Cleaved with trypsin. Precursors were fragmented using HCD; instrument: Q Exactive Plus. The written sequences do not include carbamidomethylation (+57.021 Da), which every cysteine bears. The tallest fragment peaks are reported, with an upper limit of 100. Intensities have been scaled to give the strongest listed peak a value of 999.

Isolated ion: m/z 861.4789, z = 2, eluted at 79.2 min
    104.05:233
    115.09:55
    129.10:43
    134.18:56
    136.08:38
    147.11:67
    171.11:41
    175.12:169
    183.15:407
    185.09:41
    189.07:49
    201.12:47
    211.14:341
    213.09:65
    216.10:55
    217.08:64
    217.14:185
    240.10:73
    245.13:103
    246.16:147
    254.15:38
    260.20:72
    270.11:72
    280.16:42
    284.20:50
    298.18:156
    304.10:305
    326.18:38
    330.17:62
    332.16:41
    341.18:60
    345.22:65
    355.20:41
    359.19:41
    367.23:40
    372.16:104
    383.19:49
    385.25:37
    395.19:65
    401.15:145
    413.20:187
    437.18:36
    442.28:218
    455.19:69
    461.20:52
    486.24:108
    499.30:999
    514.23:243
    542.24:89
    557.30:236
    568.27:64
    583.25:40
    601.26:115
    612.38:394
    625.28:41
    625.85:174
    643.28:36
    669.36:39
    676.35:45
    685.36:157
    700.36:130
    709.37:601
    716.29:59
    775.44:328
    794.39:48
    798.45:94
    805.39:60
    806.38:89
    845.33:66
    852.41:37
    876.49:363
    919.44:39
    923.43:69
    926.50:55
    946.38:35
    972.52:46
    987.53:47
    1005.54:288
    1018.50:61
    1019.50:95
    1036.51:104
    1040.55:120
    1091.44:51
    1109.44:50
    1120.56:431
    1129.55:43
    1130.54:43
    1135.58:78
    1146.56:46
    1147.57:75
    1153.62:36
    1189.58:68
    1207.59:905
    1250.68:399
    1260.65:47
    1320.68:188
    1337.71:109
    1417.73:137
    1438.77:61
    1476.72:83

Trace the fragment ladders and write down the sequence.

Neutral mass 1720.943 Da (precursor m/z 861.4789, 2+).

From a start of water plus a proton (19.018), the y ions read from the C-terminal end:
y1 175.12: +156.10 = R
y2 246.16: +71.04 = A
y3 345.22: +99.06 = V
y5 557.30: +212.08 = a gap that could be D + P
y6 685.36: +128.06 = Q
y7 798.45: +113.09 = L/I
y8 926.50: +128.05 = Q
y9 1040.55: +114.05 = N
y10 1153.62: +113.07 = L/I
y11 1250.68: +97.06 = P
y12 1337.71: +87.03 = S
y13 1438.77: +101.06 = T
Step from the final y ion to the whole peptide (MH+): 283.18 = an unresolved gap

b ions: N-terminus first, starting mass one proton (1.007):
b2 171.11: +170.10 = a gap that could be A + V, or G + L/I
b3 284.20: +113.09 = L/I
b4 385.25: +101.05 = T

The steps fix {170.10}LTSPLNQLQ{212.08}VAR, where a mass stands for residues that they leave open. Leu and Ile weigh the same, so both are written L.

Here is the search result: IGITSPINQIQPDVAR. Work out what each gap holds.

170.10 = IG (calculated 170.106)
212.08 = PD (calculated 212.080)
Its calculated mass is 1720.947 Da, and the precursor gives 1720.943.

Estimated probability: 98%
Fragment matches: 175.12 y1, 246.16 y2, 345.22 y3, 557.30 y5, 685.36 y6, 798.45 y7, 926.50 y8, 1040.55 y9, 1153.62 y10, 1250.68 y11, 625.85 y11(2+), 1337.71 y12, 669.36 y12(2+), 1438.77 y13, 171.11 b2, 284.20 b3, 385.25 b4, 1320.68 y12-NH3, 367.23 b4-H2O
Probable co-eluting peptide: MGDPLSDETYIGPVAR [z=2] - 189.07 b2, 304.10 b3, 401.15 b4, 442.28 y4, 499.30 y5, 514.23 b5, 601.26 b6, 612.38 y6, 716.29 b7, 775.44 y7, 845.33 b8, 876.49 y8, 946.38 b9, 1005.54 y9, 1109.44 b10, 1120.56 y10, 1207.59 y11, 1417.73 y13